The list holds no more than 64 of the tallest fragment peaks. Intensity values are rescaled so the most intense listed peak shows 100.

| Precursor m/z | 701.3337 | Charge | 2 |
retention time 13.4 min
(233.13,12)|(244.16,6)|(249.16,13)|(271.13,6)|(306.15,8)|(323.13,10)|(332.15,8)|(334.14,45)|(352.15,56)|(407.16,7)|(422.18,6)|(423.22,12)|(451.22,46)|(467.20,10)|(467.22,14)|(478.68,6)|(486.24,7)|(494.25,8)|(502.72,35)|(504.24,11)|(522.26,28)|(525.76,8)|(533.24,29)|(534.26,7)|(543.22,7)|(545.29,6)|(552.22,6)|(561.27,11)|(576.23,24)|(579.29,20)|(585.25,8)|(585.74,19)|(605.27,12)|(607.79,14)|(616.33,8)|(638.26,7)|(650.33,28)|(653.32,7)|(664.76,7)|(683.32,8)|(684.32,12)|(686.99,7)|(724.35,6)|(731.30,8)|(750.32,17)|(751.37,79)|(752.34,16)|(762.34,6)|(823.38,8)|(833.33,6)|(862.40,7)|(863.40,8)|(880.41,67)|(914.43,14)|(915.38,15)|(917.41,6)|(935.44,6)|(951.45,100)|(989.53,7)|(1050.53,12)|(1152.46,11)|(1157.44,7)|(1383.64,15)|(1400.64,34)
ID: STYVAETAQEFR
Match probability: 0.99
Alternative assignments: none found
Chemical formula: C61H92N16O22
Calculated mass: 1400.6572 Da
Precursor error: -3.1 ppm
Share of listed intensity explained: 55%
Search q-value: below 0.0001
From protein: Oxysterol-binding protein homolog 1 (SWH1, P35845)
Precursor neutral mass: 1400.653 Da
Stretches of unproven order: S1-Y3, E10-R12
Peak assignments:
(233.13,12) = n/a|(244.16,6) = n/a|(249.16,13) = n/a|(271.13,6) = n/a|(306.15,8) = n/a|(323.13,10) = n/a|(332.15,8) = n/a|(334.14,45) = b3-H2O|(352.15,56) = b3|(407.16,7) = n/a|(422.18,6) = n/a|(423.22,12) = a4|(451.22,46) = b4|(467.20,10) = n/a|(467.22,14) = y8-H2O 2+|(478.68,6) = n/a|(486.24,7) = n/a|(494.25,8) = n/a|(502.72,35) = n/a|(504.24,11) = b5-H2O|(522.26,28) = b5|(525.76,8) = y9 2+|(533.24,29) = n/a|(534.26,7) = n/a|(543.22,7) = n/a|(545.29,6) = n/a|(552.22,6) = n/a|(561.27,11) = y4-H2O|(576.23,24) = n/a|(579.29,20) = y4|(585.25,8) = n/a|(585.74,19) = n/a|(605.27,12) = n/a|(607.79,14) = n/a|(616.33,8) = n/a|(638.26,7) = n/a|(650.33,28) = y5|(653.32,7) = n/a|(664.76,7) = n/a|(683.32,8) = n/a|(684.32,12) = n/a|(686.99,7) = n/a|(724.35,6) = a7|(731.30,8) = n/a|(750.32,17) = n/a|(751.37,79) = y6|(752.34,16) = b7|(762.34,6) = n/a|(823.38,8) = b8|(833.33,6) = n/a|(862.40,7) = y7-H2O|(863.40,8) = y7-NH3|(880.41,67) = y7|(914.43,14) = n/a|(915.38,15) = n/a|(917.41,6) = n/a|(935.44,6) = n/a|(951.45,100) = b9|(989.53,7) = n/a|(1050.53,12) = y9|(1152.46,11) = n/a|(1157.44,7) = n/a|(1383.64,15) = n/a|(1400.64,34) = n/a

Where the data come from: The sample was taken from Saccharomyces cerevisiae. The sample: strain: BY4741; material: isolated vacuoles; genotype: wild type; time: stationary phase. Proteolytic enzyme: trypsin. Instrument: timsTOF Pro.